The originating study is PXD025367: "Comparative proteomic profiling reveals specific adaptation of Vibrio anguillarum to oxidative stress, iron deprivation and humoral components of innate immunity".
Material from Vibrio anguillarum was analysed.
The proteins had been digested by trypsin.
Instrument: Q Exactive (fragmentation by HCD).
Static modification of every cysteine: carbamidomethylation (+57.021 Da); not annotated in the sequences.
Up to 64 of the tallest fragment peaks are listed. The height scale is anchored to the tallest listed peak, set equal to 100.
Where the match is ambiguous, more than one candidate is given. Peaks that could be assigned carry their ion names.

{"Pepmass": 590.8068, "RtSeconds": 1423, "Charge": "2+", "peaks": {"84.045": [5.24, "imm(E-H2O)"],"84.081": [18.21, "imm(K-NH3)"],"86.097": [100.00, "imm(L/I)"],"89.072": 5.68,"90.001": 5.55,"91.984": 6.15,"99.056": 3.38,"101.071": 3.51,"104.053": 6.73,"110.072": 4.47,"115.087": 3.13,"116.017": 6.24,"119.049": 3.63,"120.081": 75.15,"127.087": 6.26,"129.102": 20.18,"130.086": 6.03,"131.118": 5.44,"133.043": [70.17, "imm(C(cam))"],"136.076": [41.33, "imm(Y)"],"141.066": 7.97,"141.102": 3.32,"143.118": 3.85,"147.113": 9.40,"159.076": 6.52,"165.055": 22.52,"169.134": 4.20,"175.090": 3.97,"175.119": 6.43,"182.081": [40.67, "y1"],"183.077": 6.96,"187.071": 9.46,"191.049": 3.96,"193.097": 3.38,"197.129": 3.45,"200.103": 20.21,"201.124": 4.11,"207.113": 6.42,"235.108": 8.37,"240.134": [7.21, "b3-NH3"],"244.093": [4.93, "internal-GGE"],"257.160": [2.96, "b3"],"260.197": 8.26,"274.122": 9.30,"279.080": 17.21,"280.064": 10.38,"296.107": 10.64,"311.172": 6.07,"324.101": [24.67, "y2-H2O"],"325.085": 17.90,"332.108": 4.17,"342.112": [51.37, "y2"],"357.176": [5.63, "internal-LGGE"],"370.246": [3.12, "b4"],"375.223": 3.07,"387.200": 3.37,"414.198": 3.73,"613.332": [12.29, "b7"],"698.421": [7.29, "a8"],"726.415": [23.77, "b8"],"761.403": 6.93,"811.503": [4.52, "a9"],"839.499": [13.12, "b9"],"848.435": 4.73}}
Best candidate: KAGLGGEIICY
Confidence: 0.99
Alternative assignments: none
PTMs: only the fixed ones; Formula: C52H85N13O16S; Calculated mass: 1179.5958 Da; Intensity explained: 52%; Protein's organism: Vibrio anguillarum; Precursor neutral mass: 1179.599 Da; Order not fixed by the main ion series: K1-G3, G5-E7